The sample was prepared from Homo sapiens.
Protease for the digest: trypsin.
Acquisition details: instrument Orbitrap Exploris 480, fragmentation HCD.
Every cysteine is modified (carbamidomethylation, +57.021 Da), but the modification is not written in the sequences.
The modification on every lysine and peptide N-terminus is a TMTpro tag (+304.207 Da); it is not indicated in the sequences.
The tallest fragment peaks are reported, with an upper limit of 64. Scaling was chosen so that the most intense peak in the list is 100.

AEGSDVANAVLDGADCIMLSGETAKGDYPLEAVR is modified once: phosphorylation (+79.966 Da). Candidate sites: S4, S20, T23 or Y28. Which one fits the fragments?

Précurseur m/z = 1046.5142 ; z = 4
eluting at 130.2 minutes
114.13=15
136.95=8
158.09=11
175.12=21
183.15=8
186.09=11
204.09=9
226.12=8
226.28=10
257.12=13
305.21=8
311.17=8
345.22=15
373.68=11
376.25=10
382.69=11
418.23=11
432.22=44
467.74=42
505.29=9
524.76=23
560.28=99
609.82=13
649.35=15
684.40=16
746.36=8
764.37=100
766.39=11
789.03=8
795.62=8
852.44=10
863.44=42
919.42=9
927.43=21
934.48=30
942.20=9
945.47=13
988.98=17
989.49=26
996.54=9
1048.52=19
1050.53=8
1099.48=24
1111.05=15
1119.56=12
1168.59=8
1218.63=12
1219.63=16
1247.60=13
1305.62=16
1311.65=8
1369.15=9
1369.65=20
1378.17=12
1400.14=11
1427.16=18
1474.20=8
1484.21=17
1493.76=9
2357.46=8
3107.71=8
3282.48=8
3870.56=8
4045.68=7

y10++ at 766.39, y7 at 927.43 and y9 at 1099.48 can be matched with the modification on Y28, but not with it on T23. ion(s): y10++ at 766.39, y7 at 927.43 and y9 at 1099.48 | fits: Y28 | does not fit: S20. There is a fit between b5 at 764.37, b6 at 863.44 and b7 at 934.48 and Y28, and none between b5 at 764.37, b6 at 863.44 and b7 at 934.48 and S4. The modified site is Y28, giving AEGSDVANAVLDGADCIMLSGETAKGDY[Phospho]PLEAVR.

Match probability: 99%
Assignments: 764.37: b5; 863.44: b6; 934.48: b7; 989.49: y15++ iso1; 1099.48: y9; 927.43: y7; 175.12: y1; 1369.65: y22++ iso1; 1048.52: b8; 988.98: y15++; 1219.63: b10 iso1; 684.40: y6; 1111.05: y17++; 345.22: y3; 649.35: b4; 945.47: y14++; 1247.60: y19++; 257.12: internal ANA; 1218.63: b10; 1119.56: b9; 186.09: internal AN; 766.39: y10++; 158.09: y1-NH3; 376.25: b1; 852.44: y12++; 1369.15: y22++; 505.29: b2; 1474.20: y24-H2O++; 746.36: b5-H2O; 305.21: tag ion